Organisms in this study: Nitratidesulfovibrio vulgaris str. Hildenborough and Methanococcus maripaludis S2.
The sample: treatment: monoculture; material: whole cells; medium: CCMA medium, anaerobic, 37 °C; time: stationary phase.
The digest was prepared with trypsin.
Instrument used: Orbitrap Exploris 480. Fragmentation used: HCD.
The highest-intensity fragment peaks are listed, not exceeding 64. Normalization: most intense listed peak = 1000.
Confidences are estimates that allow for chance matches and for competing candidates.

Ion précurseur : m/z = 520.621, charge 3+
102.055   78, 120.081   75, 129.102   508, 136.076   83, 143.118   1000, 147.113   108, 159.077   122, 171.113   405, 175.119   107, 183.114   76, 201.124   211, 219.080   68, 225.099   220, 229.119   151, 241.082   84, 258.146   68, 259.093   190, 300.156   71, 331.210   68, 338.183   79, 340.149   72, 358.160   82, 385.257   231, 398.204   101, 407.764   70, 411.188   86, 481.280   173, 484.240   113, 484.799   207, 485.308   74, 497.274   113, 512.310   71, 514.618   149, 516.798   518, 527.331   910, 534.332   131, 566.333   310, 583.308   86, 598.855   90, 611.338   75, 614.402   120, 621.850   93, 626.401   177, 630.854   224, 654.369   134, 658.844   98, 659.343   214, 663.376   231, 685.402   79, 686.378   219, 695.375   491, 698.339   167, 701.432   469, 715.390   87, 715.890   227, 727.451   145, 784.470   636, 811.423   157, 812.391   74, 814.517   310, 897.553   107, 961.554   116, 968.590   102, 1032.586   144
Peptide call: AVEEVAM(ox)ISTKPLR
Posterior probability: 99%
Modifications: oxidation on M7
Matched intensity: 57%
Bonds covered: 10 of 13
Source protein: Small ribosomal subunit protein eS17 (rps17e, Q6LZP7)
Location: 34-47
Precursor neutral mass: 1558.841 Da
Stretches of unproven order: A1-V2, T10-K11, P12-L13
Fragment assignments:
* 102.06 = imm. E
* 143.12 = a2
* 171.11 = b2
* 175.12 = y1
* 183.11 = int IS-H2O
* 201.12 = int IS
* 219.08 = int AM(ox)
* 229.12 = int VE
* 241.08 = int EE-H2O
* 259.09 = int EE
* 300.16 = b3
* 340.15 = int VEE-H2O
* 358.16 = int VEE
* 385.26 = y3
* 407.76 = y7^2
* 411.19 = b4-H2O
* 481.28 = y8^2
* 484.80 = y9-CH4SO^2
* 514.62 = precursor-H2O^3
* 516.80 = y9^2
* 534.33 = y10-CH4SO^2
* 566.33 = y10^2
* 598.86 = y11-CH4SO^2
* 614.40 = y5
* 621.85 = y11-H2O^2
* 630.85 = y11^2
* 663.38 = y12-CH4SO^2
* 695.38 = y12^2
* 701.43 = y6
* 814.52 = y7
* 897.55 = y8-CH4SO
* 961.55 = y8
* 968.59 = y9-CH4SO
* 1032.59 = y9